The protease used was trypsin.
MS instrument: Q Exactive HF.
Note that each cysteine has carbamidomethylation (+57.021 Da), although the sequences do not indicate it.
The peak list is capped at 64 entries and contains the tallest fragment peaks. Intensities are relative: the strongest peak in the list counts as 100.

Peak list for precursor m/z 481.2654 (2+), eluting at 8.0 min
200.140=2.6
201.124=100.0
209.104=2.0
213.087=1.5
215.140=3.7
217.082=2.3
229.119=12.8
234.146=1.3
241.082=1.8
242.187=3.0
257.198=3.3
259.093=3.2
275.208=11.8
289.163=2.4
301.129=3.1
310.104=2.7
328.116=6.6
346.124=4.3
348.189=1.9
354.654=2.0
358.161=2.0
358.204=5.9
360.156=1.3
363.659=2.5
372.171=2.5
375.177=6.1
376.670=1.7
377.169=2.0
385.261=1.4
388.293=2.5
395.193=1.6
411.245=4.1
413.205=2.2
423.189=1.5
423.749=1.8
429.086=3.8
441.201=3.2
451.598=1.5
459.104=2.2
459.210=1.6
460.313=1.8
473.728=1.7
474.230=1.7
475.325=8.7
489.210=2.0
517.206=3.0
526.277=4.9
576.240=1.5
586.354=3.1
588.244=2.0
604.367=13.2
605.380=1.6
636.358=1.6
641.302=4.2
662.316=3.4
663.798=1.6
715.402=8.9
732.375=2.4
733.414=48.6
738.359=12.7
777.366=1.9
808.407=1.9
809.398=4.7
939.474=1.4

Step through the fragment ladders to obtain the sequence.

The precursor m/z of 481.2654 at charge 2+ translates to a neutral mass of 960.516 Da.

y ions read from the C-terminal end; the starting point is water plus a proton (19.018):
y2 275.208: +256.190 = a gap consistent with K + K
y3 388.293: +113.085 = L/I
y4 475.325: +87.032 = S
y5 604.367: +129.042 = E
y6 733.414: +129.047 = E
Final y -> MH+: 228.11 = perhaps D + L/I, or E + V, or M + P (order unknown)

b fragments, read from the N-terminus, starting with one proton (1.007):
b2 229.119: +228.112 = perhaps D + L/I, or E + V, or M + P (order unknown)
b3 358.161: +129.042 = E

From these steps alone: <gap 228.112>EESL<gap 256.190>. L stands for leucine or isoleucine, which have the same mass.

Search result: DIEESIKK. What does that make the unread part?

Gap 228.112 -> DI (228.111)
Gap 256.190 -> KK (256.190)
The peptide's calculated mass is 960.513 Da.

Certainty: very strong
What each peak is: 201.12 -> a_2 | 217.08 -> ES internal | 229.12 -> b_2 | 241.08 -> EE-H2O internal | 242.19 -> IK internal | 257.20 -> y_2-H2O | 259.09 -> EE internal | 275.21 -> y_2 | 328.12 -> EES-H2O internal | 346.12 -> EES internal | 358.16 -> b_3 | 358.20 -> y_6-H2O++ | 388.29 -> y_3 | 423.75 -> y_7++ | 459.21 -> IEES internal | 475.33 -> y_4 | 586.35 -> y_5-H2O | 604.37 -> y_5 | 715.40 -> y_6-H2O | 733.41 -> y_6